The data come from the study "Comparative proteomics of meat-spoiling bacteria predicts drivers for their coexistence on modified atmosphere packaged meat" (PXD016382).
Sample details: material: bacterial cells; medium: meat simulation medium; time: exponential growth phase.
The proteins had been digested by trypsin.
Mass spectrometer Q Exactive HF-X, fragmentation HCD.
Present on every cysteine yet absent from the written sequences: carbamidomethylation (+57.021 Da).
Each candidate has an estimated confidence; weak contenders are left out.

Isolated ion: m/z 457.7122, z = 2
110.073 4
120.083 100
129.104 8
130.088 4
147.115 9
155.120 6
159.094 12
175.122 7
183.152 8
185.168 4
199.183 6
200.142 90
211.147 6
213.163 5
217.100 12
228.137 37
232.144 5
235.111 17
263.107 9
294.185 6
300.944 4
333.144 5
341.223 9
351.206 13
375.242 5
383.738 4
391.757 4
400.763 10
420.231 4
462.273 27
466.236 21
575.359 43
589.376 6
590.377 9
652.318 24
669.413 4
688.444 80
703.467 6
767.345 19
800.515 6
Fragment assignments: 120.08 -> imm. F | 129.10 -> y1-H2O | 130.09 -> y1-NH3 | 147.12 -> y1 | 159.09 -> imm. W | 235.11 -> a2 | 263.11 -> b2 | 294.19 -> y2 | 351.21 -> y3 | 466.24 -> y4 | 652.32 -> y5 | 767.35 -> y6
Best candidate: FDWN[+0.9840]GFK (confidence 0.99)
Mods: deamidation on N4; Elemental formula: C45H55N9O12; Calculated mass: 913.3970 Da; Backbone bonds with an ion: 6 of 6; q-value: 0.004; Species: Carnobacterium divergens; Precursor neutral mass: 913.410 Da